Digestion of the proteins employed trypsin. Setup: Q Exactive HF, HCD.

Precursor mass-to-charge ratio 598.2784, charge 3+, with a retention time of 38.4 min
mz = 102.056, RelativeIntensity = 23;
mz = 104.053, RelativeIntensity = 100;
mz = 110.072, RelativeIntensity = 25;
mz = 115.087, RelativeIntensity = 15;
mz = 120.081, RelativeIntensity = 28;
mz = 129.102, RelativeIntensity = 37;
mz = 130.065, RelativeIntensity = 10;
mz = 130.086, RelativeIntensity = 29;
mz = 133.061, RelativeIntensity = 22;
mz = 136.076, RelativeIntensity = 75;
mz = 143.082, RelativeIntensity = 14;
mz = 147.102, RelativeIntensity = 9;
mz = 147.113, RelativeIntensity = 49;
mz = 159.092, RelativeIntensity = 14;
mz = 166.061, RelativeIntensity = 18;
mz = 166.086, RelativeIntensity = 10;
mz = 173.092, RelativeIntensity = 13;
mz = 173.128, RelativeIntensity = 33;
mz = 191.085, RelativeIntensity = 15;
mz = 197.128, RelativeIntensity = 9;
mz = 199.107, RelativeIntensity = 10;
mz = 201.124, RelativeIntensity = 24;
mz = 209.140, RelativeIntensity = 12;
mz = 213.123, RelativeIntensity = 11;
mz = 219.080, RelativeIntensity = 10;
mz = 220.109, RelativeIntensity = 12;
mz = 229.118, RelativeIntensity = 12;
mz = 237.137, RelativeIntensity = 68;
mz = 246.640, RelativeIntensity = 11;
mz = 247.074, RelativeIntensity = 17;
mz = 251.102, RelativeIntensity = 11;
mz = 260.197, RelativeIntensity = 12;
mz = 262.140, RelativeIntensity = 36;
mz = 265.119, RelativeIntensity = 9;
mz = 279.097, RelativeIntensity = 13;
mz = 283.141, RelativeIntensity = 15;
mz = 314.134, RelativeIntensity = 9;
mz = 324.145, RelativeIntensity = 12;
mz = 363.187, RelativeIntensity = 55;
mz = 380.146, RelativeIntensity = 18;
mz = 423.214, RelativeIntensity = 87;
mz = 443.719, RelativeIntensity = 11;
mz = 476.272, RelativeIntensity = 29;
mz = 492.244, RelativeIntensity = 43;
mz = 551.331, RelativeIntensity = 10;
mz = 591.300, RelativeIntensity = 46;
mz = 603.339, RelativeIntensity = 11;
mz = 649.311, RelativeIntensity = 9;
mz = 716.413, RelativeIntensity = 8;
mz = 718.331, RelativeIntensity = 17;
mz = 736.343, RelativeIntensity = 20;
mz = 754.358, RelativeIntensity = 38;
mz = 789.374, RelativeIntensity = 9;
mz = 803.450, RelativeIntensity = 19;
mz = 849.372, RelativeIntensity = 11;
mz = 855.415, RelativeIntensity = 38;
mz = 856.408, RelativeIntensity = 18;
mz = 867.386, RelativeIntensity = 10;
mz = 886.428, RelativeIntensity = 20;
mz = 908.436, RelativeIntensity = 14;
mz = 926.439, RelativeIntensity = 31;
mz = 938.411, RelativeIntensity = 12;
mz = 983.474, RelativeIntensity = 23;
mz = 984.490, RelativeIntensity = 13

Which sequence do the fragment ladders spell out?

The precursor ion at m/z 598.2784 carries charge 3+, so its neutral mass is 1791.813 Da.

y ladder as read from the C-terminus, with water plus a proton (19.018) as the base:
y1 147.113: +128.095 = K
y2 262.140: +115.027 = D
y3 363.187: +101.047 = T
y4 476.272: +113.085 = L/I
y5 591.300: +115.028 = D
y6 754.358: +163.058 = Y
y7 855.415: +101.057 = T
y8 926.439: +71.024 = A
Remaining mass between the last y ion and MH+: 866.38 = unidentified residues

Beginning at a proton (1.007), read the b ions from the N-terminus:
b2 237.137: +236.130 = a mass that would fit H + V
b3 423.214: +186.077 = W
b5 649.311: +226.097 = a mass that would fit E + P
b6 736.343: +87.032 = S
b7 867.386: +131.043 = M
b8 938.411: +71.025 = A

Combined: [gap 236.130]W[gap 226.097]SMATYDLTDK. These steps give only the mass of each gap. L = Leu or Ile.

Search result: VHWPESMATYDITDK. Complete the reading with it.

VH accounts for the 236.130 gap (calc. 236.127).
PE accounts for the 226.097 gap (calc. 226.095).
Peptide mass: 1791.814 Da (calculated).

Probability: 99%
Annotated peaks:
* 102.056 = imm E
* 104.053 = imm M
* 110.072 = imm H
* 129.102 = y1-H2O
* 130.086 = y1-NH3
* 136.076 = imm Y
* 147.113 = y1
* 159.092 = imm W
* 173.092 = y3-H2O++
* 191.085 = SM-CO internal
* 201.124 = DI-CO internal
* 209.140 = a2
* 219.080 = SM internal
* 229.118 = DI internal
* 237.137 = b2
* 251.102 = YD-CO internal
* 262.140 = y2
* 265.119 = TY internal
* 279.097 = YD internal
* 314.134 = PES internal
* 324.145 = HW internal
* 363.187 = y3
* 380.146 = TYD internal
* 423.214 = b3
* 476.272 = y4
* 591.300 = y5
* 649.311 = b5
* 718.331 = b6-H2O
* 736.343 = b6
* 754.358 = y6
* 849.372 = b7-H2O
* 855.415 = y7
* 867.386 = b7
* 908.436 = y8-H2O
* 926.439 = y8
* 938.411 = b8